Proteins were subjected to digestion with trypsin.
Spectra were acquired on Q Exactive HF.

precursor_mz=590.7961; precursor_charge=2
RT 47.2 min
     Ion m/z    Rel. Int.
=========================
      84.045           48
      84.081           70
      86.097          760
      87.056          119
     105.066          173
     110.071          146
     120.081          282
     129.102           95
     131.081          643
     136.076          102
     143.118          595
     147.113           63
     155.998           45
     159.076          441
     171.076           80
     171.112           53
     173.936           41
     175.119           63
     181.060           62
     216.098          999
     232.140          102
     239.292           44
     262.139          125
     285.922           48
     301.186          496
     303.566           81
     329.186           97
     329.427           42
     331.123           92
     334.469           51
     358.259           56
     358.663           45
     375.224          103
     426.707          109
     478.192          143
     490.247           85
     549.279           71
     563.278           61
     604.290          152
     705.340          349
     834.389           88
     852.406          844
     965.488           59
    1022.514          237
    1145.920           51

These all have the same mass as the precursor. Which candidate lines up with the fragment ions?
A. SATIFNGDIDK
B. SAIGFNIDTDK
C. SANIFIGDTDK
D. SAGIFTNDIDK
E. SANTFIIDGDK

SAGIFTNDIDK, candidate D.

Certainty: 99%
Peak labels:
  216.098 b3
  852.406 y7
  86.097 immonium L/I
  131.081 a2
  143.118 internal-GI-CO
  301.186 a4
  159.076 b2
  705.340 y6
  120.081 immonium F
  1022.514 y9
  604.290 y5
  478.192 internal-FTND
  262.139 y2
  87.056 immonium N
  426.707 y7++
  375.224 y3
  329.186 b4
  129.102 y1-H2O
  331.123 internal-TND
  834.389 y7-H2O
  490.247 y4
  84.081 immonium K-NH3
  147.113 y1
  965.488 y8
  171.112 internal-GI